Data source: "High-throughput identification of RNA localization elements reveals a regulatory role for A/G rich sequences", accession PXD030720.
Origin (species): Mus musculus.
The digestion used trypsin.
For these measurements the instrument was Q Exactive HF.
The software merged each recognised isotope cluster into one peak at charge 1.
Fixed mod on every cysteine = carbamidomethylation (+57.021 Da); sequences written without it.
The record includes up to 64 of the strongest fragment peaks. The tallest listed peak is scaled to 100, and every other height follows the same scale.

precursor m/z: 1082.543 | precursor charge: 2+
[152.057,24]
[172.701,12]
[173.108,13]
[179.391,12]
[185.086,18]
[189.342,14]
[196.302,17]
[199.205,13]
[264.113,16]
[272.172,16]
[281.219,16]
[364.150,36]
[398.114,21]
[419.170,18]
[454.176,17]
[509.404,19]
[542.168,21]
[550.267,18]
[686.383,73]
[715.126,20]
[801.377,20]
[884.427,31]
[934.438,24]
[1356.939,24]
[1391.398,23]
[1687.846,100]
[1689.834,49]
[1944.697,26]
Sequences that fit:
#1 FSELPTQMFPAGATPAEITR: low
Ion assignments: 1687.846 is y16 | 686.383 is y6 | 364.150 is b3 | 934.438 is b8